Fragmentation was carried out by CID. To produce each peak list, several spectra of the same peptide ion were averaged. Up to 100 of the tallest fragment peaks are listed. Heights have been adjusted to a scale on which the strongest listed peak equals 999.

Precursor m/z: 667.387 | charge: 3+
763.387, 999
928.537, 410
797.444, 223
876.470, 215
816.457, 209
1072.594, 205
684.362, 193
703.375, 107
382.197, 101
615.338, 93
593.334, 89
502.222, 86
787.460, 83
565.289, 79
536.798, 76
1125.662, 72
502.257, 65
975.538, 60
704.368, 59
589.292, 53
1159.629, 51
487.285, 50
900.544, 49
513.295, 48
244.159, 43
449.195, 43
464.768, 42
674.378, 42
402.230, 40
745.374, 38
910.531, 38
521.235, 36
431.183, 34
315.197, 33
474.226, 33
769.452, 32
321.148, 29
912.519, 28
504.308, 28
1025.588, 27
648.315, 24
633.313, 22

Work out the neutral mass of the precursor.
1999.139 Da, where the mass equals 3 times (m/z − 1.00728).

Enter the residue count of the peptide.
It has 18 residues.

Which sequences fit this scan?
LPIYQSILPVIPTYSAPK - confident, 99%

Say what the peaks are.
- y2, 244.159
- y3, 315.197
- y4, 402.230
- y5, 565.289
- y7, 763.387
- y7 2+, 382.197
- y8, 876.470
- y9, 975.538
- y10, 1072.594
- y10 2+, 536.798
- y11 2+, 593.334
- b4, 487.285
- b5, 615.338
- b8, 928.537
- b9, 1025.588
- y7-H2O, 745.374
- b6-H2O, 684.362
- b7-H2O, 797.444
- b8-H2O, 910.531
- a8, 900.544
- internal-PTYS, 449.195
- internal-PIYQ, 502.257
- internal-PIYQS, 589.292

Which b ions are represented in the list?
b4, b5, b8 and b9.

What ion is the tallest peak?
m/z 763.387 is labelled y7, which refers to the last 7 residues (PTYSAPK), charge 1+.